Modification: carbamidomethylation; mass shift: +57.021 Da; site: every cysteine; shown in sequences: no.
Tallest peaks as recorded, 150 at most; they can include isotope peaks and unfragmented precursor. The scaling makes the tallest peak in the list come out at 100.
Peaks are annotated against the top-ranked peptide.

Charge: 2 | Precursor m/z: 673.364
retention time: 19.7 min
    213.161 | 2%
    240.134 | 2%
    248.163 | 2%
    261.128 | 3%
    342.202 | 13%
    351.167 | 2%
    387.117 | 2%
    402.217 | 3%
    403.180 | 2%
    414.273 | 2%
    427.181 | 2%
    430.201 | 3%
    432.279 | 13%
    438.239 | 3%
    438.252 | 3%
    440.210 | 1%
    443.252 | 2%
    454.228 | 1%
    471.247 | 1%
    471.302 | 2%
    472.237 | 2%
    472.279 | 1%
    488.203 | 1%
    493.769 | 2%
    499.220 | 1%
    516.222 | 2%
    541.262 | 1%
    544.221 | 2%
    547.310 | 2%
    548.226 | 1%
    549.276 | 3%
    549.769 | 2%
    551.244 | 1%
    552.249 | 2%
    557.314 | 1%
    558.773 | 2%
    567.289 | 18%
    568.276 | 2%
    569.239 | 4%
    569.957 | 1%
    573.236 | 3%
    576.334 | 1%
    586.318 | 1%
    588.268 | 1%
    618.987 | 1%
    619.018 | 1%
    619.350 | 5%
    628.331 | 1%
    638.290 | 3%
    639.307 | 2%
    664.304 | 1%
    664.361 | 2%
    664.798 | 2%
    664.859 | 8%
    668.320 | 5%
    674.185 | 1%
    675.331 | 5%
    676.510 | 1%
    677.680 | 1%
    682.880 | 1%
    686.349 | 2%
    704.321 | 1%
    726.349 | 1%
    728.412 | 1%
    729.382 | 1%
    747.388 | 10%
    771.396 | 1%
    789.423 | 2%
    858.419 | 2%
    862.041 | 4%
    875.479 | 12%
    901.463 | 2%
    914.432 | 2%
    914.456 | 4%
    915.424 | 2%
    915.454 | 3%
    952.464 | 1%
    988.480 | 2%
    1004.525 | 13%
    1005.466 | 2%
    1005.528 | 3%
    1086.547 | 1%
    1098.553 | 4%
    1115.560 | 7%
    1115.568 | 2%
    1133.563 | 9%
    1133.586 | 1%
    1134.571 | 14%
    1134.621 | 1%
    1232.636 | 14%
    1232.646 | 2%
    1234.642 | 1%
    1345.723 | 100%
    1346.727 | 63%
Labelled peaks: 248.163 [y2 +TK]; 432.279 [y4 +LA]; 547.310 [y5 +D]; 747.388 [y7 +EA]; 875.479 [y8 +K]; 438.239 [y8^2+]; 1004.525 [y9 +E]; 1133.563 [y10 +E]; 567.289 [y10^2+]; 1232.636 [y11 +V]; 213.161 [b2 +IV]; 342.202 [b3 +E]; 471.247 [b4 +E]; 914.456 [b8]; 1098.553 [b10 +LA]; 414.273 [y4-H2O]; 729.382 [y7-H2O]; 493.769 [y9-H2O^2+]; 1115.560 [y10-H2O]; 558.773 [y10-NH3^2+]; 443.252 [a4]; 664.361 [prec-H2O^2+]; 664.859 [prec-NH3^2+]; 1345.723 [prec]; 915.454 [b8 iso1]; 1005.528 [y9 iso1]; 1346.727 [prec iso1]
Leading candidate: IVEEKEADLATK 0.99
Mods: none; Chemical formula: C58H100N14O22; Theoretical neutral mass: 1344.7137 Da; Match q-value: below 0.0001; Protein: Bifunctional protein GlmU (glmU, B8GYT1); Residues: 163-174; Organism: Caulobacter vibrioides; Neutral mass: 1344.713 Da

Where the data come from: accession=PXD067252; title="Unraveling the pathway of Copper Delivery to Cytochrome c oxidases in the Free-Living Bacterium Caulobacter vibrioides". Sample organism: Caulobacter vibrioides NA1000. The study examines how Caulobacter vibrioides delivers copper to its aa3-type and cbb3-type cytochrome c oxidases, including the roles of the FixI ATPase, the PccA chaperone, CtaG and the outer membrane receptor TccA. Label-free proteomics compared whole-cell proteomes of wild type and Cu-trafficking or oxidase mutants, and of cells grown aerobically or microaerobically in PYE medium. Sample conditions: strain: NA1000; material: whole cells. The protease used was trypsin. Measurements were performed with timsTOF Pro as the instrument.